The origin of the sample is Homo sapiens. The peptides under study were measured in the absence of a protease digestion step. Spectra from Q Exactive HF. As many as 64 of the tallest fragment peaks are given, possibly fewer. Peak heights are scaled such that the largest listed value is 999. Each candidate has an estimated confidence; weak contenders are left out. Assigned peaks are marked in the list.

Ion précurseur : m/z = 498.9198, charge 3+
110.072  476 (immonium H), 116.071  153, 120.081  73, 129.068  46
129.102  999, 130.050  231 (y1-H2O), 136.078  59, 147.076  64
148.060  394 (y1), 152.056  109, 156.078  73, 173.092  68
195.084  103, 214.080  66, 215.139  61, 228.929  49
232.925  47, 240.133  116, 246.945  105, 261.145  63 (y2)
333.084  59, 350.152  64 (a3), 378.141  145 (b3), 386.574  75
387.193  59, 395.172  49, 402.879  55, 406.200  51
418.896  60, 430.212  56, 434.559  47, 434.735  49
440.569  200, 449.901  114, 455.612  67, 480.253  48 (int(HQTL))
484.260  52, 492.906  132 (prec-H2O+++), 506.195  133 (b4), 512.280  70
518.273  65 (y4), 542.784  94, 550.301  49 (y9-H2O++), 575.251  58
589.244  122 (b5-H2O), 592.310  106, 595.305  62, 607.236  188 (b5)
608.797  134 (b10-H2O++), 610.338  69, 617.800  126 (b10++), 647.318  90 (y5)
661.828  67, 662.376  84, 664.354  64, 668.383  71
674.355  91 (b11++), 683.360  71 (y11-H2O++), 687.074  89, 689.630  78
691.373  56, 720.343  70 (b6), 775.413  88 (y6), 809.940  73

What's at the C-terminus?
E, that is, glutamate.

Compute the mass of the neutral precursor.
1493.738 Da [(m/z − 1.00728) × 3].

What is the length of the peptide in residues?
A total of 12 residues.

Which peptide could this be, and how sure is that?
[Gln->pyro-Glu]-QEHQTLKEKELE
P(correct): 99%

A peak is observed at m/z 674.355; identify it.
The ion b11++ gives the peak at m/z 674.355; it corresponds to the first 11 residues (QEHQTLKEKEL), charge 2+.

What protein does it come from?
Src substrate cortactin (CTTN, Q14247), residues 64 to 75.

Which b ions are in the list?
b3, b4, b5, b6, b10 and b11.

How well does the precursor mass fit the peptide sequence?
Calculated m/z 498.9193 implies an error of +0.9 ppm.